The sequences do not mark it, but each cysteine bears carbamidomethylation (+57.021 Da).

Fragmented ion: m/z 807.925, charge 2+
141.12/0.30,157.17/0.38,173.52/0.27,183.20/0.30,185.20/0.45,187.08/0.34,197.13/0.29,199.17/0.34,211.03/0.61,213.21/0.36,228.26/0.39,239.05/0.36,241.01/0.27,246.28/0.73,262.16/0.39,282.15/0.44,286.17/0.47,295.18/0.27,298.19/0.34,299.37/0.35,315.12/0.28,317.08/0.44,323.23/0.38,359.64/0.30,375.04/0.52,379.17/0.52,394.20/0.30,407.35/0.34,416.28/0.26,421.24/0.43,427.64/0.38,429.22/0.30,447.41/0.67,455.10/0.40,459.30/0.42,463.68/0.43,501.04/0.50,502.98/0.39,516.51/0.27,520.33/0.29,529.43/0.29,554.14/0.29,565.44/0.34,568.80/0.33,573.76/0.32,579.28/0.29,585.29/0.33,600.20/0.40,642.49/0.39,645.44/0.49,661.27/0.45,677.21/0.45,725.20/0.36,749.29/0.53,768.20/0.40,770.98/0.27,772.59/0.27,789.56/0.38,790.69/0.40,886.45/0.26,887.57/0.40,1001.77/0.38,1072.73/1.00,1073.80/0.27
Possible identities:
* LNSDLANDLGNLLSR (confident)
Modified residues: none | Elemental formula: C67H115N21O25 | Theoretical neutral mass: 1613.8373 Da | Intensity explained: 19% | Bonds covered: 8 of 14 | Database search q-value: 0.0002 | Precursor neutral mass: 1613.835 Da | Residues whose order the peaks leave open: L1-N2, D4-L5, L9-L12, S14-R15
Peak labels: 157.17 [y1-H2O+]; 228.26 [b2+]; 262.16 [y2+]; 298.19 [b3-NH3+]; 315.12 [b3+]; 375.04 [y3+]; 772.59 [y7+]; 887.57 [y8+]; 1001.77 [y9+]; 1072.73 [y10+]; 1073.80 [y10+ isotope]

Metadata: Proteolysis was carried out with trypsin. Tandem mass spectra were obtained by HCD. Fragments were measured at unit resolution, so match them within 0.5 m/z.